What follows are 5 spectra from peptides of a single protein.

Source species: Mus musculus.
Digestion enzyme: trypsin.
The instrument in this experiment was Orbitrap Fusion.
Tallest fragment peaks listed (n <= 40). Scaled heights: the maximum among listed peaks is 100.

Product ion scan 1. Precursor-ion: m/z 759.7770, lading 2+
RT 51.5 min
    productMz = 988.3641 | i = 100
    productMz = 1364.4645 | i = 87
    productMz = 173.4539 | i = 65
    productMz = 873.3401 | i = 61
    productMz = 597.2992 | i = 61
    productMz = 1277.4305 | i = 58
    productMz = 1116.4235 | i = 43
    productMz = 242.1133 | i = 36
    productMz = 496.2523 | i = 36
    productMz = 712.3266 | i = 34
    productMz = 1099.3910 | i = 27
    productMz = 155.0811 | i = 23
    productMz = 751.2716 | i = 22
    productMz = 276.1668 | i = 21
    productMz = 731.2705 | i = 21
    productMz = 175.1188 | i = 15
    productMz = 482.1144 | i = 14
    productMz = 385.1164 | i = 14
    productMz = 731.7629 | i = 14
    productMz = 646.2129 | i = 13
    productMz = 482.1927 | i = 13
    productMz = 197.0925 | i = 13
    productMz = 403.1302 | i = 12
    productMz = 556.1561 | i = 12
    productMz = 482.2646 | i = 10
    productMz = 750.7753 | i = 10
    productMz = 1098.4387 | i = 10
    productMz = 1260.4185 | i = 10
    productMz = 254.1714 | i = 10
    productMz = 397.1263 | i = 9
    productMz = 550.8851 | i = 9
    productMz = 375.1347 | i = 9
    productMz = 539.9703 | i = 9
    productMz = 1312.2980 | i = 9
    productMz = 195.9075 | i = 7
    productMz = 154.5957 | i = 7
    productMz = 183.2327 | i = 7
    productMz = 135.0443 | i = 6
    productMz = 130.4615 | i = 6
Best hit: GPSC[+58.0055]QDC[+58.0055]DTGYTR
Estimated probability: 99%
Alternative assignments: n/a
Peaks accounted for: {"175.1188": "y1", "276.1668": "y2", "496.2523": "y4", "597.2992": "y5", "712.3266": "y6", "873.3401": "y7", "988.3641": "y8", "1116.4235": "y9", "1277.4305": "y10", "1364.4645": "y11", "731.2705": "y12 2+", "155.0811": "b2", "242.1133": "b3", "403.1302": "b4", "646.2129": "b6", "1099.3910": "y9-NH3", "1260.4185": "y10-NH3", "385.1164": "b4-H2O", "375.1347": "a4", "750.7753": "p-H2O 2+", "751.2716": "p-NH3 2+"}

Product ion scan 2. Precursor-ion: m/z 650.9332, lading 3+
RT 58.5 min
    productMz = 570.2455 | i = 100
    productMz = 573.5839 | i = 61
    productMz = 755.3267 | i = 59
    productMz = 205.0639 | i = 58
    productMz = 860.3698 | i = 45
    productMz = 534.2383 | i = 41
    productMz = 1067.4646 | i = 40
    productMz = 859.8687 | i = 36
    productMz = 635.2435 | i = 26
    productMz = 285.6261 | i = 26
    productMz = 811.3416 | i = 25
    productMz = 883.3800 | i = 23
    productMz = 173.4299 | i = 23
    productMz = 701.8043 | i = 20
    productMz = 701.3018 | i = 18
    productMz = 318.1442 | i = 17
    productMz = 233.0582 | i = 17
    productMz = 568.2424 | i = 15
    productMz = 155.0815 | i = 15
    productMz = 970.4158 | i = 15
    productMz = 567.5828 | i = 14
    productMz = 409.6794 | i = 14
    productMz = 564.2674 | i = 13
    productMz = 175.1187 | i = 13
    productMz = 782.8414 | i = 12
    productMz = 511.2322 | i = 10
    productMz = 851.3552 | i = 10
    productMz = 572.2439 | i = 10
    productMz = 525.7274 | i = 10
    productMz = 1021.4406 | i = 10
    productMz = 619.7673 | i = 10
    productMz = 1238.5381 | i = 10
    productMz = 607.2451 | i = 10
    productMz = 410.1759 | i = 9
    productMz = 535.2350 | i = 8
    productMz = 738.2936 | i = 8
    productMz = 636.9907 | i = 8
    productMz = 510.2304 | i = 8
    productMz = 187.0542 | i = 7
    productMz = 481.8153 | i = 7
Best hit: C[+58.0055]APGYYGNPSQGQPC[+58.0055]HR
Estimated probability: 99%
Alternative assignments: n/a
Peaks accounted for: {"175.1187": "y1", "570.2455": "y4", "285.6261": "y4 2+", "755.3267": "y6", "883.3800": "y7", "970.4158": "y8", "1067.4646": "y9", "534.2383": "y9 2+", "1238.5381": "y11", "619.7673": "y11 2+", "701.3018": "y12 2+", "782.8414": "y13 2+", "811.3416": "y14 2+", "859.8687": "y15 2+", "573.5839": "y15 3+", "233.0582": "b2", "738.2936": "y6-NH3", "525.7274": "y9-NH3 2+", "851.3552": "y15-NH3 2+", "205.0639": "a2", "155.0815": "internal-PG", "318.1442": "internal-PGY", "701.8043": "y12 2+ isotope", "860.3698": "y15 2+ isotope"}

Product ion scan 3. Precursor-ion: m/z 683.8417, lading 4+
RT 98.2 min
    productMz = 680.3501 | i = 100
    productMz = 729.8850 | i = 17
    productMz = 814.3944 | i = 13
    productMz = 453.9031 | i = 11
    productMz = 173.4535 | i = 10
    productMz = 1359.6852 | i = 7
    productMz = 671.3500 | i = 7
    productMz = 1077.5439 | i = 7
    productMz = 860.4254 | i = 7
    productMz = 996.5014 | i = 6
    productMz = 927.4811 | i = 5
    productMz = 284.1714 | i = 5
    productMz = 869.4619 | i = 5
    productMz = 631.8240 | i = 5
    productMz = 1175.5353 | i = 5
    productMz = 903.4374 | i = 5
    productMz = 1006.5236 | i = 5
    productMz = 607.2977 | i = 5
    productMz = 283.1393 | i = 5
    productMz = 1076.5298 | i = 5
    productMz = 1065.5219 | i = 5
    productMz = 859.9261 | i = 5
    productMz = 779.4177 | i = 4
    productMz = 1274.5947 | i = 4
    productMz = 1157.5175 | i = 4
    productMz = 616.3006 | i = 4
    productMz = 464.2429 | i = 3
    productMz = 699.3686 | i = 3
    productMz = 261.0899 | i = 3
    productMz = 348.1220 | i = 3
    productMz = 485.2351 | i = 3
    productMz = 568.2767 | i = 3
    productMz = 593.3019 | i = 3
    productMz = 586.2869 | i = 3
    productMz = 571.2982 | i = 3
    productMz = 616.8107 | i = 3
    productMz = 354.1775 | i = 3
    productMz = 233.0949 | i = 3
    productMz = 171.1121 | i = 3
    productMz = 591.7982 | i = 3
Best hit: VAEGQTLDLSC[+58.0055]VVPGQAHAQVTWHK
Estimated probability: 99%
Alternative assignments: n/a
Peaks accounted for: {"284.1714": "y2", "571.2982": "y4", "869.4619": "y7", "1006.5236": "y8", "631.8240": "y11 2+", "1359.6852": "y12", "680.3501": "y12 2+", "453.9031": "y12 3+", "729.8850": "y13 2+", "779.4177": "y14 2+", "859.9261": "y15 2+", "903.4374": "y16 2+", "171.1121": "b2", "485.2351": "b5", "586.2869": "b6", "699.3686": "b7", "814.3944": "b8", "927.4811": "b9", "1175.5353": "b11", "1274.5947": "b12", "671.3500": "y12-H2O 2+", "1065.5219": "y19-NH3 2+", "568.2767": "b6-H2O", "996.5014": "b10-H2O", "1157.5175": "b11-H2O", "233.0949": "internal-C[+58.0055]V-CO", "261.0899": "internal-C[+58.0055]V", "283.1393": "internal-PGQ", "348.1220": "internal-SC[+58.0055]V", "354.1775": "internal-PGQA", "860.4254": "y15 2+ isotope"}

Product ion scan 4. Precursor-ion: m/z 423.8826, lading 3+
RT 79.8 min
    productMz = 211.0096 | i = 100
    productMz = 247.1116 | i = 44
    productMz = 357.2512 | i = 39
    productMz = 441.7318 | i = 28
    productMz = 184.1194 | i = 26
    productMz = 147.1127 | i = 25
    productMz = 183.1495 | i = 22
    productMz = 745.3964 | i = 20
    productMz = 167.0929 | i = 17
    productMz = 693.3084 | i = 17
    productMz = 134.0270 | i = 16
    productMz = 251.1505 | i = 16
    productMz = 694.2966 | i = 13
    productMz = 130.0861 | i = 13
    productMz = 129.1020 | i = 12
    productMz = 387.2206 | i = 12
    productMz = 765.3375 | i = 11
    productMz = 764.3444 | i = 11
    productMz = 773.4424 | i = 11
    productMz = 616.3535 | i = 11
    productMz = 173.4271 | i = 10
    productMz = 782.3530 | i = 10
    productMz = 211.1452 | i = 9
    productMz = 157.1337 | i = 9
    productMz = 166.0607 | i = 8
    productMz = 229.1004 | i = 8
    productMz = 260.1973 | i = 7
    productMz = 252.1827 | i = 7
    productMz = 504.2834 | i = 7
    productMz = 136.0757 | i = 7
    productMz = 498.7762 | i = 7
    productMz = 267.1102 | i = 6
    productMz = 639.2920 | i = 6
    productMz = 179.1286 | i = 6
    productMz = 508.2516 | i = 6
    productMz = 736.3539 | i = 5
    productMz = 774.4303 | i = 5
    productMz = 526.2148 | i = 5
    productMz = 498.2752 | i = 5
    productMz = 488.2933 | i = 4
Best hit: C[+58.0055]LIHEGAMPIK
Estimated probability: 99%
Alternative assignments: n/a
Peaks accounted for: {"147.1127": "y1", "260.1973": "y2", "357.2512": "y3", "179.1286": "y3 2+", "488.2933": "y4", "616.3535": "y6", "745.3964": "y7", "441.7318": "y8 2+", "498.2752": "y9 2+", "782.3530": "b7", "129.1020": "y1-H2O", "130.0861": "y1-NH3", "693.3084": "b6-H2O", "764.3444": "b7-H2O", "134.0270": "a1", "247.1116": "a2", "183.1495": "internal-PI-CO", "211.1452": "internal-PI", "229.1004": "internal-MP", "251.1505": "internal-IH", "267.1102": "internal-HE"}

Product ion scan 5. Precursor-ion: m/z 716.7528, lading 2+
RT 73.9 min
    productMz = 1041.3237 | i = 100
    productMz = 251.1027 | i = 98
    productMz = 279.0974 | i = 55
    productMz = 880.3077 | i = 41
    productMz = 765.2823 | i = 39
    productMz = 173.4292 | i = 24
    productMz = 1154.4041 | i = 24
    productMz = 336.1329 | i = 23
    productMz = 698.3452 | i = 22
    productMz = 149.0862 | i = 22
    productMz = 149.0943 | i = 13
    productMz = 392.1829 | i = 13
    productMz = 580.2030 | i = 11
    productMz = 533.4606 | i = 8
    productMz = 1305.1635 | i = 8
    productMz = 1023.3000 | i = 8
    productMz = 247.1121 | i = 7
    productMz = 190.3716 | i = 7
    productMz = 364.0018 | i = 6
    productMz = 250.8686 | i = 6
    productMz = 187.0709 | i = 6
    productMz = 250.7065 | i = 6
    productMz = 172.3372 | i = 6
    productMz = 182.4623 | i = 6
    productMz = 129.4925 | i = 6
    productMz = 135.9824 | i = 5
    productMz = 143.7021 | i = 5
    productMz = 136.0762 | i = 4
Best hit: DYLC[+58.0055]DGQEDC[+58.0055]R
Estimated probability: 99%
Alternative assignments: n/a
Peaks accounted for: {"336.1329": "y2", "580.2030": "y4", "765.2823": "y6", "880.3077": "y7", "1041.3237": "y8", "1154.4041": "y9", "279.0974": "b2", "392.1829": "b3", "251.1027": "a2", "136.0762": "imm(Y)"}

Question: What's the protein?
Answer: Basement membrane-specific heparan sulfate proteoglycan core protein (Hspg2, Q05793).